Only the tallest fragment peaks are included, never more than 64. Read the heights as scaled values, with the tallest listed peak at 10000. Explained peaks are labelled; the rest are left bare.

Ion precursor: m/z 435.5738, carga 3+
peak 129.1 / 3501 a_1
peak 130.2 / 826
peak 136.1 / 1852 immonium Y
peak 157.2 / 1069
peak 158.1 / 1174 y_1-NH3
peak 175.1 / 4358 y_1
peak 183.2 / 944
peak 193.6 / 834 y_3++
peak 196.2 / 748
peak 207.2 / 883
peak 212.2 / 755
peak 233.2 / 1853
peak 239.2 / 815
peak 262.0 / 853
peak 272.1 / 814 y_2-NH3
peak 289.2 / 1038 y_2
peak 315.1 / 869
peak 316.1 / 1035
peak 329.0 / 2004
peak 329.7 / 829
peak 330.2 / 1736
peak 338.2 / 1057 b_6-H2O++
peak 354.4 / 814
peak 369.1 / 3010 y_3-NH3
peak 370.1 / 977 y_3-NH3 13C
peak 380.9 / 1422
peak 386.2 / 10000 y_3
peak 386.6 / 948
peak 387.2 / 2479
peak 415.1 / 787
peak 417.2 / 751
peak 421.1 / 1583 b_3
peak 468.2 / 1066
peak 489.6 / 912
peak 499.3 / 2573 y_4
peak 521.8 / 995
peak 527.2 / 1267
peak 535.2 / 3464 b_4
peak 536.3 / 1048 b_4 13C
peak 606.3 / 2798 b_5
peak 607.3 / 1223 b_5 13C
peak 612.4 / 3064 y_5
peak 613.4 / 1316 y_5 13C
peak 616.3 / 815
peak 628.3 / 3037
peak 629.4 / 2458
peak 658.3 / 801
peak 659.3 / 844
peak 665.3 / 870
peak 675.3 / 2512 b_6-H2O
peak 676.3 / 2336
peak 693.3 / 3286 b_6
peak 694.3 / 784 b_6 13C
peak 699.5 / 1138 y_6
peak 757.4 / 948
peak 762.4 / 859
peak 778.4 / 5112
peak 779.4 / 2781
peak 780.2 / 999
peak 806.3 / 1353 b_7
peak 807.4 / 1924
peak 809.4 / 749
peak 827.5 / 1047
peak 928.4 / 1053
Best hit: RTYNASLIPNR - 0.99
Elemental formula: C56H93N19O17 | Error: -0.1 ppm | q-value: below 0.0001 | Protein: DNA-directed RNA polymerase subunit beta (rpoB, Q110H1) | Residues the ladder does not order: R1-Y3

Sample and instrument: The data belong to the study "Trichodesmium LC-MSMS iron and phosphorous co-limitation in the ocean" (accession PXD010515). The sample was obtained from Trichodesmium erythraeum IMS101. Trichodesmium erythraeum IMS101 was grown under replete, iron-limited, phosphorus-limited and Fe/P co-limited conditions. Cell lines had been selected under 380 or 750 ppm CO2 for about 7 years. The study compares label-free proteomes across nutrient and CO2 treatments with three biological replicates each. The sample: strain: IMS101. Proteins were cut into peptides with trypsin. Acquisition instrument: Orbitrap Fusion. Fragment tolerance: 0.5 m/z.